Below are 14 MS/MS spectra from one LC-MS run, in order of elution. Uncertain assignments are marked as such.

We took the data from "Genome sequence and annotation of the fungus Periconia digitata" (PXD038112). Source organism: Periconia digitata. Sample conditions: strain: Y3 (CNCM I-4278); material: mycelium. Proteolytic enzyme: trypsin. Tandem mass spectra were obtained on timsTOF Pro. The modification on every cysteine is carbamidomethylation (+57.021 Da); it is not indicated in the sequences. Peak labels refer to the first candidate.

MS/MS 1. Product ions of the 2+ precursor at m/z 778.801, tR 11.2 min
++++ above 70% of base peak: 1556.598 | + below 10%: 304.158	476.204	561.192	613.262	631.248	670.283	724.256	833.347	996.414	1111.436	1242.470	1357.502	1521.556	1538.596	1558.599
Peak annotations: {"y2": 304.158, "y4": 476.204, "y5": 613.262, "y6": 670.283, "y7": 833.347, "y8": 996.414, "y9": 1111.436, "y10": 1242.470, "y11": 1357.502, "b5": 561.192, "b6": 724.256, "precursor": 1556.598}
Peptide matches:
1) AQDMDYYGHGDER | almost certain
Observed mass: 1555.587 Da

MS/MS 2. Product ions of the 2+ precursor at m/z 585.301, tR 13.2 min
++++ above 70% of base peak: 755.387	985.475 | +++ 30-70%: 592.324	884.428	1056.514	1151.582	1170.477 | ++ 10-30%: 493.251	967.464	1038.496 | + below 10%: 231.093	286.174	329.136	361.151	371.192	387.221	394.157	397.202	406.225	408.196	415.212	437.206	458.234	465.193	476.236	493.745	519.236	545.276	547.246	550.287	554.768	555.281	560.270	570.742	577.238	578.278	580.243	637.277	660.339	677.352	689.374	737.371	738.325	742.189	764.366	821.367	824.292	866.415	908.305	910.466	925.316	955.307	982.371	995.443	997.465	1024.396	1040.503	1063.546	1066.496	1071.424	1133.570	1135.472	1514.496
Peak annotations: {"y4": 406.225, "y5": 493.251, "y6": 592.324, "y7": 755.387, "y8": 884.428, "y9": 985.475, "y10": 1056.514, "b3": 286.174, "b4": 415.212, "b5": 578.278, "b6": 677.352, "y5-NH3": 476.236, "y7-H2O": 737.371, "y8-H2O": 866.415, "y9-H2O": 967.464, "y10-H2O": 1038.496, "b4-H2O": 397.202, "b5-H2O": 560.270, "a4": 387.221, "internal TEY": 394.157, "internal ATEY": 465.193}
Peptide matches:
1) IATEYVSGTTK | almost certain
Observed mass: 1168.587 Da

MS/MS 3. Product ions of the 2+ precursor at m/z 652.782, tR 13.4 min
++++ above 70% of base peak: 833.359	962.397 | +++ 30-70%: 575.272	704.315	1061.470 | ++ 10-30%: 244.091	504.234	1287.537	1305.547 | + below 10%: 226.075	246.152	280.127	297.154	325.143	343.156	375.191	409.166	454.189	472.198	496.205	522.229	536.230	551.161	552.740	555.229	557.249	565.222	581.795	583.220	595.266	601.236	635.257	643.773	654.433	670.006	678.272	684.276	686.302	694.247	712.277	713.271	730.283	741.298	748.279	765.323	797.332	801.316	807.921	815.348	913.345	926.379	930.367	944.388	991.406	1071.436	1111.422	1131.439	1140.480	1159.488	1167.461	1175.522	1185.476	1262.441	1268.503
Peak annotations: {"y2": 246.152, "y3": 375.191, "y4": 504.234, "y5": 575.272, "y6": 704.315, "y7": 833.359, "y8": 962.397, "y9": 1061.470, "y10": 1175.522, "b2": 244.091, "b3": 343.156, "b4": 472.198, "b5": 601.236, "b6": 730.283, "b7": 801.316, "b8": 930.367, "y6-H2O": 686.302, "y7-H2O": 815.348, "y8-H2O": 944.388, "y9-H2O(2+)": 522.229, "b3-H2O": 325.143, "b4-H2O": 454.189, "b5-H2O": 583.220, "b6-H2O": 712.277, "b6-NH3": 713.271, "b8-NH3": 913.345, "precursor-H2O(2+)": 643.773}
Peptide matches:
1) ENVEEEAEEAR | almost certain
Observed mass: 1303.549 Da

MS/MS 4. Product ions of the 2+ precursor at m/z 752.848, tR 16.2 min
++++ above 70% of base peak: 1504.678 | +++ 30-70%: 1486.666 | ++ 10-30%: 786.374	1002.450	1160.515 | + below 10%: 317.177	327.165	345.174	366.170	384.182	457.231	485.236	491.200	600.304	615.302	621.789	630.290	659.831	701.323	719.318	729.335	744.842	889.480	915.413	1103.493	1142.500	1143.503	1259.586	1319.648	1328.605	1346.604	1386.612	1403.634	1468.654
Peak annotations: {"y4": 600.304, "y6": 786.374, "y7": 915.413, "y8": 1002.450, "y9": 1103.493, "y10": 1160.515, "y11": 1259.586, "y11(2+)": 630.290, "y12": 1346.604, "y13": 1403.634, "b4": 345.174, "b8": 719.318, "y10-H2O": 1142.500, "y10-NH3": 1143.503, "y11-NH3(2+)": 621.789, "y12-H2O": 1328.605, "y13-NH3": 1386.612, "b4-H2O": 327.165, "b5-H2O": 384.182, "b6-H2O": 485.236, "a4": 317.177, "precursor": 1504.678}
Peptide matches:
1) TGSVGTSEGEYVYR | almost certain
Observed mass: 1503.681 Da

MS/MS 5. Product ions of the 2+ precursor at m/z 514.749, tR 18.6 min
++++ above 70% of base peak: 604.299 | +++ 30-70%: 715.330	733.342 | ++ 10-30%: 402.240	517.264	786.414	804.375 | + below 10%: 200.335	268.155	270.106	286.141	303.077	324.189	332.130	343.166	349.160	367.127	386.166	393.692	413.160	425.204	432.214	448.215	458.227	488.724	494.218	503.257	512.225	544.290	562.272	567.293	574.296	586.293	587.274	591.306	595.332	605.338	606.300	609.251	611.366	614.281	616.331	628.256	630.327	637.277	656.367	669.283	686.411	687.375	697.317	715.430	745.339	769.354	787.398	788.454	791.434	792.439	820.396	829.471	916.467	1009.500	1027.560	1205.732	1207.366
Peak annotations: {"y3": 402.240, "y4": 517.264, "y5": 604.299, "y6": 733.342, "y7": 804.375, "b4": 425.204, "b5": 512.225, "y5-H2O": 586.293, "y5-NH3": 587.274, "y6-H2O": 715.330, "y7-H2O(2+)": 393.692, "b5-H2O": 494.218, "b6-H2O": 609.251}
Peptide matches:
1) (-17.03)-QLAESDVQR | almost certain
Observed mass: 1027.483 Da

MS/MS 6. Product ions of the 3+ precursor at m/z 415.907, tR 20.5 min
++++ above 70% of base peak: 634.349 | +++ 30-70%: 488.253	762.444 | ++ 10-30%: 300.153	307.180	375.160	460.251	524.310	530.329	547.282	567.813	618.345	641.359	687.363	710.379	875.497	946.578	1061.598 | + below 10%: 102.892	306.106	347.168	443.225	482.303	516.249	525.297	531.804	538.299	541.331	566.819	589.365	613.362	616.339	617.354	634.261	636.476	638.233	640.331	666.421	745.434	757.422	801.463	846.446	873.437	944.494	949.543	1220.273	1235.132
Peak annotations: {"y6": 634.349, "y7": 762.444, "y9": 946.578, "y10": 1061.598, "y11(2+)": 566.819, "b3": 300.153, "y7-NH3": 745.434}
Peptide matches:
1) IADALKPGGYLK | highly likely
Observed mass: 1244.699 Da

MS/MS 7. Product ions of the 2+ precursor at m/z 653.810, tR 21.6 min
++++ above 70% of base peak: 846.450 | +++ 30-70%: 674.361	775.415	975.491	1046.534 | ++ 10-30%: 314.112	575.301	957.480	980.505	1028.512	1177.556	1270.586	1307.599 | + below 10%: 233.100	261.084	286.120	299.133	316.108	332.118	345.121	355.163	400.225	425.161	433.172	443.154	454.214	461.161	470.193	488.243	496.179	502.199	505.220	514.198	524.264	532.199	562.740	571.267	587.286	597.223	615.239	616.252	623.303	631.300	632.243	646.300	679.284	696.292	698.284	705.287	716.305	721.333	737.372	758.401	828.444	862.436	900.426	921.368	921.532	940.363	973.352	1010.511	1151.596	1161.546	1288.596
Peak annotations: {"y5": 575.301, "y6": 674.361, "y7": 775.415, "y8": 846.450, "y9": 975.491, "y9(2+)": 488.243, "y10": 1046.534, "y11": 1177.556, "b2": 261.084, "b3": 332.118, "b4": 461.161, "b5": 532.199, "y7-NH3": 758.401, "y8-H2O": 828.444, "y9-H2O": 957.480, "y10-H2O": 1028.512, "b3-H2O": 314.112, "b4-H2O": 443.154, "b5-H2O": 514.198, "b6-H2O": 615.239, "a2": 233.100, "a4": 433.172}
Peptide matches:
1) EMAEATVDEAIK | almost certain
Observed mass: 1305.605 Da

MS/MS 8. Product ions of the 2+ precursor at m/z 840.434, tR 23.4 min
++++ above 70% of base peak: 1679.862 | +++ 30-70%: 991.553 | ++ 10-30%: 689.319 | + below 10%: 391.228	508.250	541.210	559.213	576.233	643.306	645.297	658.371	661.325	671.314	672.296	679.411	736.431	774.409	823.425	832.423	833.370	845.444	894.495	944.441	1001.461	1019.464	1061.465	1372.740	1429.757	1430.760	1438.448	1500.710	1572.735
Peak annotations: {"y7": 679.411, "y8": 736.431, "y10": 894.495, "y11": 991.553, "y14(2+)": 658.371, "y15": 1372.740, "y16": 1429.757, "b6": 576.233, "b7": 689.319, "b10": 944.441, "b11": 1001.461, "b6-NH3": 559.213, "b7-H2O": 671.314, "b7-NH3": 672.296, "a7": 661.325, "precursor": 1679.862, "internal PPPV": 391.228}
Peptide matches:
1) YSGGPNIPSAGPPPVAAK | highly likely
Observed mass: 1678.853 Da

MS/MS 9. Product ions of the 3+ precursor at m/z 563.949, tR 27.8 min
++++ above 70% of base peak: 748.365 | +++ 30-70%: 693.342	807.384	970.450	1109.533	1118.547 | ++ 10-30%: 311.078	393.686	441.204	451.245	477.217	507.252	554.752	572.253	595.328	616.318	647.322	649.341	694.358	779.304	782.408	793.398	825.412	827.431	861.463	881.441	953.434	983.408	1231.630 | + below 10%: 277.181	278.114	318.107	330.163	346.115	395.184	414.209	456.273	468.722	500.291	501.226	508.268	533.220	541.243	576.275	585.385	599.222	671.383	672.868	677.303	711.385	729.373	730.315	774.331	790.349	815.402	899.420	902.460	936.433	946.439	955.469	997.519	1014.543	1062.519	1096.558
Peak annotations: {"y5": 647.322, "y6": 748.365, "y10": 1118.547, "y11": 1231.630, "y11(2+)": 616.318, "internal SEL": 330.163}
Peptide matches:
1) ESELLGAELTAYHTR | highly likely
Observed mass: 1688.825 Da

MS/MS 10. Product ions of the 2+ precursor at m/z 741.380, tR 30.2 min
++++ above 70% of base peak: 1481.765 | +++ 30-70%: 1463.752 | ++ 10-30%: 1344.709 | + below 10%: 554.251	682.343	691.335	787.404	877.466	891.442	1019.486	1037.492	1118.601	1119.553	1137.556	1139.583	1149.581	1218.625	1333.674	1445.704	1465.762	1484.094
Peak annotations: {"y11": 1118.601, "y13": 1344.709, "b12": 1149.581, "precursor": 1481.765}
Peptide matches:
1) HPESTSGGLLGLWK | about even
Observed mass: 1480.745 Da

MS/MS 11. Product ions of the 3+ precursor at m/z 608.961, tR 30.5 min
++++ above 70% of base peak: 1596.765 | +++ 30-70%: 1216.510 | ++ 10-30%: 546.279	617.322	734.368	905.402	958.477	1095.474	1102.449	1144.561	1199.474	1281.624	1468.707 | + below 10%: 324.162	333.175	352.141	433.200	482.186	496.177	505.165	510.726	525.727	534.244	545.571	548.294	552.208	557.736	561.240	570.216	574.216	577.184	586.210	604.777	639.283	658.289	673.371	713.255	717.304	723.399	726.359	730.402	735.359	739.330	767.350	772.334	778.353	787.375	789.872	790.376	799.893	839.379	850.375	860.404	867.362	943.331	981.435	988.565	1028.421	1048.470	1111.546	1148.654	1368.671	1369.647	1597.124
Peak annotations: {"y3": 433.200, "y4": 546.279, "y5": 617.322, "y6": 730.402, "y9": 958.477, "y10": 1144.561, "y11": 1281.624, "y12": 1368.671, "y13(2+)": 734.368, "y14": 1596.765, "b9": 981.435, "b10": 1095.474, "b11(2+)": 604.777, "y14-H2O(2+)": 789.872, "y14-NH3(2+)": 790.376, "internal VSH": 324.162}
Peptide matches:
1) DIEVSHWGGNLALEER | almost certain
Observed mass: 1823.861 Da

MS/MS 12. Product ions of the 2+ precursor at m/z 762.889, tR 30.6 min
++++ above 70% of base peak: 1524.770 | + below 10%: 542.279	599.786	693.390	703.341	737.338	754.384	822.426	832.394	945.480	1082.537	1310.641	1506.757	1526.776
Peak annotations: {"y7": 832.394, "y8": 945.480, "y9": 1082.537, "y11": 1310.641, "b6": 693.390, "b7": 822.426, "precursor-NH3(2+)": 754.384, "precursor": 1524.770}
Peptide matches:
1) TLLDHLESMPNVR | highly likely
Observed mass: 1523.763 Da

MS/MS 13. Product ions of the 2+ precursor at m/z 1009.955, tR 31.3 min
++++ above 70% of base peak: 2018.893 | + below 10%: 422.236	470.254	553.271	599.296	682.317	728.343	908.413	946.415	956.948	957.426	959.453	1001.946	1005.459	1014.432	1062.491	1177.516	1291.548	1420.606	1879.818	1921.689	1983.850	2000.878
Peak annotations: {"y4": 422.236, "y5": 553.271, "y6": 682.317, "y8": 908.413, "y9": 1005.459, "y10": 1062.491, "y11": 1177.516, "y12": 1291.548, "y13": 1420.606, "b5": 470.254, "b6": 599.296, "b7": 728.343, "b9": 957.426, "b10": 1014.432, "precursor": 2018.893}
Peptide matches:
1) GAIDLEENDGPPEEMGFAK | almost certain
Observed mass: 2017.895 Da

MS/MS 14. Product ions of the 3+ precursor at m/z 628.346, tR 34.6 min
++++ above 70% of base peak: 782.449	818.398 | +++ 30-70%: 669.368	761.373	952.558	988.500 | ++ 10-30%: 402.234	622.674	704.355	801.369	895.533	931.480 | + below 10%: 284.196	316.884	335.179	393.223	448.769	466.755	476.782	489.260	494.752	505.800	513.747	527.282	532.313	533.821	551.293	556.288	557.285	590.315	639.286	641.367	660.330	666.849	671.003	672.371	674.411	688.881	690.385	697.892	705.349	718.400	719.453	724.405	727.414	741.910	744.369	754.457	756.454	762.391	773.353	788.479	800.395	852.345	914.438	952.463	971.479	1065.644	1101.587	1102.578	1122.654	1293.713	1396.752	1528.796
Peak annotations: {"y4": 402.234, "y5": 489.260, "y6": 590.315, "y7": 704.355, "y8": 761.373, "y9": 818.398, "y10": 931.480, "y11": 988.500, "y11(2+)": 494.752, "y12": 1101.587, "y12(2+)": 551.293, "b4": 393.223, "b5": 556.288, "b6": 669.368, "b7": 782.449, "b8": 895.533, "b9": 952.558, "b9(2+)": 476.782, "b10": 1065.644, "b11": 1122.654, "b13": 1293.713, "b14(2+)": 697.892, "y9-H2O": 800.395, "y9-NH3": 801.369, "y11-NH3": 971.479, "b14-H2O(2+)": 688.881, "a7": 754.457, "precursor-NH3(3+)": 622.674, "internal LLG": 284.196}
Peptide matches:
1) HLAAYLLLGLGGNTSPSAK | almost certain
Observed mass: 1882.016 Da